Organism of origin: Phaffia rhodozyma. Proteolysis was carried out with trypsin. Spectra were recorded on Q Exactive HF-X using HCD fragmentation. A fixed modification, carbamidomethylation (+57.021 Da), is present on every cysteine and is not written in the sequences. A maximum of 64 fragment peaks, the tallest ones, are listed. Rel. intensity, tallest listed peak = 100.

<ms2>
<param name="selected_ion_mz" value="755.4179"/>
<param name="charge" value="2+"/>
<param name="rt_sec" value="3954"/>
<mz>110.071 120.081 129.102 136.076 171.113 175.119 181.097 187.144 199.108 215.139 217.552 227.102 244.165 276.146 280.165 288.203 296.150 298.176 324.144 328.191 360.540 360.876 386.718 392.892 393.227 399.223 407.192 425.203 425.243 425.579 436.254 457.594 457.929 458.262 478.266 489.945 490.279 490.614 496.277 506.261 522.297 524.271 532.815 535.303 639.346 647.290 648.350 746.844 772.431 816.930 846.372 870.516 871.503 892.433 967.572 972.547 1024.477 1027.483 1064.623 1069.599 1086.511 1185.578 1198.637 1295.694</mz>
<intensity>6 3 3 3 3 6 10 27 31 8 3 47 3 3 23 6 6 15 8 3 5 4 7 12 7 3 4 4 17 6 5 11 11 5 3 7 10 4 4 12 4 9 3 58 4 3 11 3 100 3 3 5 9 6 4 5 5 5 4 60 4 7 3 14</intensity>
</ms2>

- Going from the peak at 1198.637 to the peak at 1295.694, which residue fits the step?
  The interval measures 97.057 and matches proline (P), residue mass 97.053.

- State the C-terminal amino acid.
  Arginine, written R.

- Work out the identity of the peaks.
    175.12 y1+ +R
  772.43 y7+
  386.72 y7++
  871.50 y8+ +V
  436.25 y8++
  972.55 y9+ +T
  1069.60 y10+ +P
  535.30 y10++
  1198.64 y11+ +E
  1295.69 y12+ +P
  648.35 y12++
  215.14 b2+ +TI
  478.27 y9-NH3++
  187.14 a2+
  171.11 internal PT-CO
  181.10 internal PT-H2O
  199.11 internal PT
  227.10 internal PE
  280.17 internal PTV-H2O
  298.18 internal PTV
  399.22 internal TVPT
  425.20 internal PEPT
  496.28 internal PTVPT
  524.27 internal PEPTV

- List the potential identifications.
  TIPEPTVPTAIQSR
Posterior probability: 99%

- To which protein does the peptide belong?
  peptide-methionine (S)-S-oxide reductase (A0A0F7SU22), residues 77 to 90.